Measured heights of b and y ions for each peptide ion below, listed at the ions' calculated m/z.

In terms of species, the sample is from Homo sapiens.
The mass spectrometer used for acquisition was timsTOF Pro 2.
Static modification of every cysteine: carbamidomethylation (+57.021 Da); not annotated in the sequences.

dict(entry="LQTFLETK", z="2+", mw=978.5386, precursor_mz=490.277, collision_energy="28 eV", masses=[242.150, 248.160, 343.198, 377.203, 490.266, 490.287, 603.350, 637.356, 738.403, 833.440, 866.462], heights=[19, 17, 16, 15, 20, 28, 13, 14, 100, 10, 25], label=["b2+", "y2+", "b3+", "y3+", "b4+", "y4+", "b5+", "y5+", "y6+", "b7+", "y7+"])

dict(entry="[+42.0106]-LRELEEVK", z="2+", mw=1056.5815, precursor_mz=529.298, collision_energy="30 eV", masses=[246.181, 375.224, 504.266, 683.372, 746.393, 812.415, 911.483], heights=[59, 54, 61, 61, 34, 100, 76], label=["y2+", "y3+", "y4+", "b5+", "y6+", "b6+", "b7+"])

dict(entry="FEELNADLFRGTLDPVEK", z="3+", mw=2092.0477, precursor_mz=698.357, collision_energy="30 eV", masses=[406.161, 472.277, 507.783, 519.245, 587.304, 618.306, 633.288, 637.859, 646.817, 695.372, 730.891, 787.912, 811.396, 819.352, 844.454, 858.457, 908.976, 909.457, 973.497, 1079.504, 1161.626], heights=[59, 77, 82, 61, 37, 43, 33, 100, 52, 95, 30, 54, 40, 36, 56, 51, 71, 46, 52, 25, 26], label=["b3+", "y4+", "y9++", "b4+", "y5+", "b10++", "b5+", "y11++", "b11++", "y12++", "y13++", "y14++", "b14++", "b7+", "y15++", "y8+", "y16++", "b16++", "y17++", "b9+", "y10+"])

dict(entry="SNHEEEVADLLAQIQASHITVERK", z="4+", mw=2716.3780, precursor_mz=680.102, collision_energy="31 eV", masses=[303.214, 413.172, 432.257, 441.761, 448.691, 468.184, 485.277, 506.204, 520.796, 531.325, 562.746, 584.825, 597.226, 619.288, 632.373, 641.367, 654.807, 705.397, 718.836, 726.269, 740.915, 745.457, 797.457, 825.337, 839.408, 853.999, 882.516, 896.374, 911.513, 947.031, 969.548, 1011.401, 1040.585, 1124.485, 1168.643, 1281.727], heights=[40, 27, 6, 39, 31, 17, 30, 25, 23, 18, 39, 35, 19, 56, 14, 66, 34, 35, 18, 48, 100, 32, 79, 21, 16, 24, 8, 40, 31, 23, 4, 26, 15, 4, 11, 26], label=["y2+", "b7++", "y3+", "y7++", "b8++", "b4+", "y8++", "b9++", "y9++", "y4+", "b10++", "y10++", "b5+", "b11++", "y5+", "y11++", "b12++", "y12++", "b13++", "b6+", "y13++", "y6+", "y14++", "b7+", "b15++", "y15++", "y7+", "b8+", "y16++", "y17++", "y8+", "b9+", "y9+", "b10+", "y10+", "y11+"])

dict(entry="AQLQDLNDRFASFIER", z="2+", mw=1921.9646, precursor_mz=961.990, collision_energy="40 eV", masses=[200.103, 304.162, 313.187, 669.357, 869.452, 898.427, 1025.553, 1054.528], heights=[100, 76, 86, 67, 74, 48, 11, 35], label=["b2+", "y2+", "b3+", "b6+", "y7+", "b8+", "y8+", "b9+"])